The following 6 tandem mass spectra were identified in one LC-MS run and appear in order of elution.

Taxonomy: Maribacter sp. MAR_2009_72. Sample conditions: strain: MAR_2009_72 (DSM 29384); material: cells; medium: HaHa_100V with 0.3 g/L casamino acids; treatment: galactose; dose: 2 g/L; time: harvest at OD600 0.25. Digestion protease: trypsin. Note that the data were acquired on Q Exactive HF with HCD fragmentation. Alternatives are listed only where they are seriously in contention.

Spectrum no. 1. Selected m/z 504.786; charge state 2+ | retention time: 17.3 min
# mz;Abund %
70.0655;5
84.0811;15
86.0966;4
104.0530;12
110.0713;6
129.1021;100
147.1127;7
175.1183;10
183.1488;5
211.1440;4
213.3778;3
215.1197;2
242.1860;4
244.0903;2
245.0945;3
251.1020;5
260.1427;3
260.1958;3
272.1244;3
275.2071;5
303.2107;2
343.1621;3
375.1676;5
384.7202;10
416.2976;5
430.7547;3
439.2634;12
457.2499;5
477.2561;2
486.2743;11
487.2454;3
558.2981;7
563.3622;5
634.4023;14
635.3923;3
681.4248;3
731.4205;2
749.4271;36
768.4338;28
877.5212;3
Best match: MKDAFLKR [0.99]
Modifications: none
Elemental formula: C45H77N13O11S
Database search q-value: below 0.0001
Annotation: 84.08: imm(K-17), 86.10: imm(L/I), 104.05: imm(M), 175.12: y1, 260.14: b2, 303.21: y2, 375.17: b3, 416.30: y3, 430.75: y7-17(2+), 439.26: y7(2+), 563.36: y4, 634.40: y5, 731.42: y6-18, 749.43: y6, 877.52: y7

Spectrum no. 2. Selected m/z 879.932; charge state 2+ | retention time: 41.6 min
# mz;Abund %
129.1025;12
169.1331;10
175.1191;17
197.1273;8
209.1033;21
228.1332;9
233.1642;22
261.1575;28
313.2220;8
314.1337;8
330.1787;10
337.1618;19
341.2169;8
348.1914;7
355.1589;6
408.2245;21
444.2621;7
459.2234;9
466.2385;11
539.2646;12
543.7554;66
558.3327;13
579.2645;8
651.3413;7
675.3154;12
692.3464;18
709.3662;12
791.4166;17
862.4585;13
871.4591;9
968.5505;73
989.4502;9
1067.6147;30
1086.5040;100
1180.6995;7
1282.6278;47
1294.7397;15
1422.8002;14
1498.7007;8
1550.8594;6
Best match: IFSEPVPPTETEEQR [0.90]
Modifications: none
Elemental formula: C77H119N19O28
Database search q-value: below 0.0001
Annotation: 169.13: int. PV-28, 175.12: y1, 197.13: int. PV, 233.16: a2, 261.16: b2, 314.13: int. SEP, 330.18: b3-18, 348.19: b3, 459.22: b4-18, 543.76: y9(2+), 989.45: y8, 1086.50: y9, 1282.63: y11, 1498.70: y13

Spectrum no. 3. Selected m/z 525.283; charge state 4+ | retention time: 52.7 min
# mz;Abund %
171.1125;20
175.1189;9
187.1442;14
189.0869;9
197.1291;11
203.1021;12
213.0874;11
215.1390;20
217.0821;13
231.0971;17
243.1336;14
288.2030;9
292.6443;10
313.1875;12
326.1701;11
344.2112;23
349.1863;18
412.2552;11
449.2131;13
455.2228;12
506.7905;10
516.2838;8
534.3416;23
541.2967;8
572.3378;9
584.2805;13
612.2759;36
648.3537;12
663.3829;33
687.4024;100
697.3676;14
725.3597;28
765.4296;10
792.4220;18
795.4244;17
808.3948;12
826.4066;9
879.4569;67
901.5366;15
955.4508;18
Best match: YREYLTELETIPSKVEK [0.90]
Modifications: none
Elemental formula: C95H152N22O31
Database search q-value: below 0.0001
Annotation: 313.19: int. PSK, 412.26: int. PSKV, 449.21: b3, 506.79: y9-18(2+), 541.30: int. PSKVE, 572.34: y10(2+), 584.28: a4, 612.28: b4, 687.40: y6, 697.37: a5, 725.36: b5, 808.39: b6-18, 826.41: b6, 901.54: y8, 955.45: b7
Probable second peptide in the scan: GLSEEFVLR (2+), giving 171.11: b2, 175.12: y1, 288.20: y2, 534.34: y4, 663.38: y5, 792.42: y6, 879.46: y7

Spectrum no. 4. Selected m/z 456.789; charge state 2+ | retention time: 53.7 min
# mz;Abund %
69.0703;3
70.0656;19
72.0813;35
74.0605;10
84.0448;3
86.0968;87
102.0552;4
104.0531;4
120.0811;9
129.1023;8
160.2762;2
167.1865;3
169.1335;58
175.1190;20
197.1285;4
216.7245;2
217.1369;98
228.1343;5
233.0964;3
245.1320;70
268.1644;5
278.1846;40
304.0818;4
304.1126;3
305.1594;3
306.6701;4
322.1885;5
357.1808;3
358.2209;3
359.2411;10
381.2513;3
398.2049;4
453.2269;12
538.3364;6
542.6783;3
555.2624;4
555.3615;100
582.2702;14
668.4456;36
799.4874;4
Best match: IMLPVALR [0.99]
Modifications: none
Elemental formula: C42H77N11O9S
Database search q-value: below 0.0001
Annotation: 70.07: imm(P), 72.08: imm(V), 86.10: imm(L/I), 104.05: imm(M), 169.13: int. PV-28, 175.12: y1, 197.13: int. PV, 217.14: a2, 245.13: b2, 268.16: int. PVA, 278.18: y5(2+), 359.24: y3, 381.25: int. LPVA, 538.34: y5-17, 555.36: y5, 668.45: y6, 799.49: y7

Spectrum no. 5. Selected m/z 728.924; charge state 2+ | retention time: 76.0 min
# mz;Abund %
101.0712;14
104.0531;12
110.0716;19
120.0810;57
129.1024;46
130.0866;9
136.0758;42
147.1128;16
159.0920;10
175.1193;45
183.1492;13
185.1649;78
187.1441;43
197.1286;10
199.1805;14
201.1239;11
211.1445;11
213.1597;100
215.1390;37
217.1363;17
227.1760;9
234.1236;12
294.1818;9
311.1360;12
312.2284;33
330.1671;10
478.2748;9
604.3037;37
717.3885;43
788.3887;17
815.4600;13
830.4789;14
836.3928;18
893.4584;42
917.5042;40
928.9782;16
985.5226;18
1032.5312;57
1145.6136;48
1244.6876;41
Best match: IVVLDSLISNIDR [0.99]
Modifications: none
Elemental formula: C64H113N17O21
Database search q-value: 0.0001
Annotation: 175.12: y1, 185.16: a2, 199.18: int. LI-28, 201.12: int. SL, 213.16: b2, 227.18: int. LI, 312.23: b3, 604.30: y5, 717.39: y6, 830.48: y7, 917.50: y8, 1032.53: y9, 1145.61: y10, 1244.69: y11

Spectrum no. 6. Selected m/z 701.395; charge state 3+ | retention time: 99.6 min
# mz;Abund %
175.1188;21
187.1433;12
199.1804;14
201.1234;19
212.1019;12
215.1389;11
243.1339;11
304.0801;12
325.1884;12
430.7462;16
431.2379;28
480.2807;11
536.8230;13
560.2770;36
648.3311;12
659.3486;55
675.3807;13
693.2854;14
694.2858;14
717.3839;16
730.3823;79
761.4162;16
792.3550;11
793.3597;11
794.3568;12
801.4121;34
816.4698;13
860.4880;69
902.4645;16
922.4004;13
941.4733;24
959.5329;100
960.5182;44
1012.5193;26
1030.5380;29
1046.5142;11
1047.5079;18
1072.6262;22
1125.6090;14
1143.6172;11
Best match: KVSFADLVVLAGTAAVENAAR [0.99]
Modifications: none
Elemental formula: C93H156N26O29
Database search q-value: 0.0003
Annotation: 175.12: y1, 430.75: b8(2+), 431.24: y4, 480.28: b9(2+), 536.82: b10(2+), 560.28: y5, 648.33: b6, 659.35: y6, 730.38: y7, 761.42: b7, 801.41: y8, 860.49: b8, 902.46: y9, 941.47: y10-18, 1012.52: y11-18, 1030.54: y11, 1072.63: b10, 1125.61: y12-18, 1143.62: y12